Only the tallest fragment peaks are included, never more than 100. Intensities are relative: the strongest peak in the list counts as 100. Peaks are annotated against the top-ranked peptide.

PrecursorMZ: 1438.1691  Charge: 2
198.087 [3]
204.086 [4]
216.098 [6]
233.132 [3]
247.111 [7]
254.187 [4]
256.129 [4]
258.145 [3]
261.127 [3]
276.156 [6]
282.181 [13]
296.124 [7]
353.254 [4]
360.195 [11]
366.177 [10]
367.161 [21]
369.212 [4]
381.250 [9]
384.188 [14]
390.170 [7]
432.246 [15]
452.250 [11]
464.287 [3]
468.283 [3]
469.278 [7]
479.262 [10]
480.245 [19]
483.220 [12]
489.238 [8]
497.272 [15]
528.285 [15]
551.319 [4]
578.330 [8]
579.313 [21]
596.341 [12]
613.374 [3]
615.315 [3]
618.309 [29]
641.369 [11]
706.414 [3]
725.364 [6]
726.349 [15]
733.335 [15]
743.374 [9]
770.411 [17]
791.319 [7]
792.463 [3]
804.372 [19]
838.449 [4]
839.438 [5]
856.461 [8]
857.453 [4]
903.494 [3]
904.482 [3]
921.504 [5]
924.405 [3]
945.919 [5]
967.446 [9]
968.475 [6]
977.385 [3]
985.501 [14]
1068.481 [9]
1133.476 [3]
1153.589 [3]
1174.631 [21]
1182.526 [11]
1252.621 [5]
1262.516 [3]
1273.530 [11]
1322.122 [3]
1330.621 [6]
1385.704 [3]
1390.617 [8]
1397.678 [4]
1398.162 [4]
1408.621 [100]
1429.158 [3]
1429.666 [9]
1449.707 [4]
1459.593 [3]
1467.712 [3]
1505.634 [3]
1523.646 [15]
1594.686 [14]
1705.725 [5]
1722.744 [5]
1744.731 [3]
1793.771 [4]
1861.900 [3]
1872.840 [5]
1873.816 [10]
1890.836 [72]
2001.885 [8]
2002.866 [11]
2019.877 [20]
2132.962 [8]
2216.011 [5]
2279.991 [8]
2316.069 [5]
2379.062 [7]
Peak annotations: [(1408.621, "y13"), (1890.836, "y18"), (618.309, "y6"), (367.161, "b4-NH3"), (579.313, "b6-NH3"), (2019.877, "y19"), (480.245, "b5-NH3"), (804.372, "y8"), (432.246, "y4"), (497.272, "b5"), (528.285, "PAIVM(+15.99) internal"), (726.349, "b7-NH3"), (1523.646, "y14"), (733.335, "y7"), (1594.686, "y15"), (384.188, "b4"), (985.501, "b9"), (282.181, "PAI internal"), (596.341, "b6"), (483.220, "PAQAD internal"), (360.195, "IVM(+15.99) internal"), (641.369, "PAIVM(+15.99)I internal"), (1182.526, "y11"), (2002.866, "y19-NH3"), (1873.816, "y18-NH3"), (479.262, "b5-H2O"), (366.177, "b4-H2O"), (381.250, "PAIV internal"), (743.374, "b7"), (1429.666, "p-NH3++"), (1068.481, "y10"), (2132.962, "y20"), (578.330, "b6-H2O"), (1390.617, "y13-H2O"), (2279.991, "y21"), (489.238, "VM(+15.99)IE internal"), (856.461, "b8"), (247.111, "VM(+15.99) internal"), (390.170, "M(+15.99)IE internal"), (296.124, "b3-NH3"), (469.278, "a5"), (2379.062, "y22"), (725.364, "b7-H2O"), (968.475, "b9-NH3"), (276.156, "y2"), (1330.621, "y25++"), (216.098, "b2"), (1722.744, "y16"), (921.504, "b9-CH4SO"), (1705.725, "y16-NH3"), (839.438, "b8-NH3"), (2216.011, "y21-CH4SO"), (945.919, "y18++"), (1872.840, "y18-H2O"), (838.449, "b8-H2O"), (1793.771, "y17"), (1449.707, "b14-H2O"), (256.129, "SPA internal"), (369.212, "SPAI internal"), (261.127, "M(+15.99)I internal"), (258.145, "y2-H2O"), (1467.712, "b14"), (198.087, "b2-H2O"), (1153.589, "b11"), (1505.634, "y14-H2O"), (792.463, "b8-CH4SO"), (1429.158, "p-H2O++"), (233.132, "M(+15.99)I-CO internal")]
Leading candidate: QSPAIVM(+15.99)IEPAQADPENTYADGEGVEK - near certain
Modifications: oxidation on M7
Intensity explained: 82%
Cleavages seen: 19 of 26
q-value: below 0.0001
Species: Entamoeba histolytica
Observed mass: 2874.324 Da
Order not shown by the fragments: Q1-S2, P3-A4, P15-E16, T18-Y19, G22-E23, G24-V25, E26-K27

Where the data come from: The sample was sourced from Entamoeba histolytica HM-1:IMSS. Experimental condition: strain: HM-1:IMSS; material: trophozoites; genotype: HA-EhRacM overexpression; treatment: DSP crosslinking; medium: BIS medium; extract: anti-HA co-immunoprecipitation eluate. The protein sample was treated with trypsin for digestion. Instrument = Orbitrap Fusion Lumos.